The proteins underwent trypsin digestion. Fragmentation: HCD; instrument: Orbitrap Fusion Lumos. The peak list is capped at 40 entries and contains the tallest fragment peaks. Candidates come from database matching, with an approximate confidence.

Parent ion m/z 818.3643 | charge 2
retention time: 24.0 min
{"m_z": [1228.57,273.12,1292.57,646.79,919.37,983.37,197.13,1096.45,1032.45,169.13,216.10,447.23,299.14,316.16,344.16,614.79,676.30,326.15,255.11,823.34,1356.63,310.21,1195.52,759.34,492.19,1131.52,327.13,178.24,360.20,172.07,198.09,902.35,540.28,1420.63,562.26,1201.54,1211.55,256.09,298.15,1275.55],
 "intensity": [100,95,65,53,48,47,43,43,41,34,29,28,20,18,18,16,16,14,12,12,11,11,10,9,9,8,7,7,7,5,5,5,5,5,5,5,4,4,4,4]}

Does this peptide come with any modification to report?
Yes. Modification(s): carbamidomethylation on C8 and oxidation on M9.

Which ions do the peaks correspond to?
y4 360.20
y5 447.23
y6 562.26
y7 676.30
y8 823.34
y9 983.37
y9^2 492.19
y10 1096.45
y11 1195.52
y12 1292.57
y12^2 646.79
y14 1420.63
b2 216.10
b3 273.12
b4 344.16
b6 540.28
y8-64 759.34
y9-64 919.37
y10-64 1032.45
y11-64 1131.52
y12-64 1228.57
y12-17 1275.55
y12-64^2 614.79
y14-64 1356.63
b2-18 198.09
b3-18 255.11
b3-17 256.09
b4-18 326.15
b4-17 327.13
a4 316.16
int PV-28 169.13
int NG 172.07
int PV 197.13
int PVI 310.21

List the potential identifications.
* TNGAPVIC(+57.02)M(+15.99)NDSGGAR - 0.99

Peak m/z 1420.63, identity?
m/z 1420.63 is labelled y14, which refers to the last 14 residues (GAPVICMNDSGGAR), charge 1+.